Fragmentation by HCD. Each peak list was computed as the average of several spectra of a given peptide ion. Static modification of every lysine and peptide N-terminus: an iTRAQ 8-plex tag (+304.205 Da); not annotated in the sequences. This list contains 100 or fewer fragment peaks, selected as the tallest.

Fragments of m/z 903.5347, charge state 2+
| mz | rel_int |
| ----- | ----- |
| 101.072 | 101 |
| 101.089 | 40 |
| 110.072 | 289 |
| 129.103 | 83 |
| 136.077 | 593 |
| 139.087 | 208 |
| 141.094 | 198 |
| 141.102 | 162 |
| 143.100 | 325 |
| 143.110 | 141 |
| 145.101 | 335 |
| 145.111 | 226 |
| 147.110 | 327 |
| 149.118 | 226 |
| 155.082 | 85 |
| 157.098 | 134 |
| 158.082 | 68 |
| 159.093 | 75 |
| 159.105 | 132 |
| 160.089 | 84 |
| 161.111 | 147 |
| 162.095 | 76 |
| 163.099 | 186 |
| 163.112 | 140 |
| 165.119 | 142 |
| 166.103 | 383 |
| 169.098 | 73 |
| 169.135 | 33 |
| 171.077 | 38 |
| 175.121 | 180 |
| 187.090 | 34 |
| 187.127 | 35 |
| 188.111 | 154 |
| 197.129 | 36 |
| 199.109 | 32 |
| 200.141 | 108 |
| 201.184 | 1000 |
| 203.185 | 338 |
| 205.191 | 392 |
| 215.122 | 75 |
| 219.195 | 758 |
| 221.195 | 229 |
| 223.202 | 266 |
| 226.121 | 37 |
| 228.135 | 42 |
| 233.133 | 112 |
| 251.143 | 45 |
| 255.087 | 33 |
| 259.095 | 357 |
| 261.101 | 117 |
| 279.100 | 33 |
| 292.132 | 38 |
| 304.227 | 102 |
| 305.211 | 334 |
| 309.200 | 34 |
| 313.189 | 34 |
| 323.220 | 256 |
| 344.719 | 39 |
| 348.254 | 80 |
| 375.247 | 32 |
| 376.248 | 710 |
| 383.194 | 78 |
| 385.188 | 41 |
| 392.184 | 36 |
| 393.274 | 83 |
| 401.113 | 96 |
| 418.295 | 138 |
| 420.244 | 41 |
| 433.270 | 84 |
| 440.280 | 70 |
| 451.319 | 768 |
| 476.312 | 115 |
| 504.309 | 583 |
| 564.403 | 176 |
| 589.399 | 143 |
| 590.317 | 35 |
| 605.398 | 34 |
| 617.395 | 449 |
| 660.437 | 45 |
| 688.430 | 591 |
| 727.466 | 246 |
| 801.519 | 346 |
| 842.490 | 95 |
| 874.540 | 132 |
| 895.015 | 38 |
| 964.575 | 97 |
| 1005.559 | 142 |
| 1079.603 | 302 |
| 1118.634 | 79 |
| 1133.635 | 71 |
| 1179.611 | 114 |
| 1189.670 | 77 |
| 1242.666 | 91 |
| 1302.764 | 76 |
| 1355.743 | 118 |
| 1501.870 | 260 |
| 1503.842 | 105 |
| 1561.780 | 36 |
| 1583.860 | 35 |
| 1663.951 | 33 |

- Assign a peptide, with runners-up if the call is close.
  AQLAIYDYIK - near certain, 99%

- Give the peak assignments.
  451.32: y1 | 376.25: b1 | 136.08: imm(Y) | 688.43: b4 | 504.31: b2 | 617.40: b3 | 801.52: b5 | 305.21: whole tag | 1079.60: b7 | 727.47: y3 | 564.40: y2 | 589.40: a3 | 1005.56: y5 | 1355.74: b9 | 476.31: a2 | 101.07: imm(Q) | 964.58: b6 | 842.49: y4 | 1242.67: b8 | 348.25: a1 | 1118.63: y6 | 1189.67: y7 | 1302.76: y8 | 660.44: a4 | 895.02: parent-NH3²⁺ | 392.18: int. IYD | 313.19: int. QLA

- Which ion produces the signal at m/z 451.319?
  Assignment for m/z 451.319: y1, i.e. the last residue (K), charge 1+.

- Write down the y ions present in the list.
  y1, y2, y3, y4, y5, y6, y7 and y8.

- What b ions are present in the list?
  b1, b2, b3, b4, b5, b6, b7, b8 and b9.

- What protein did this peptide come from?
  Polyphosphate kinase (ppk, P0A7B1), residues 673 to 682.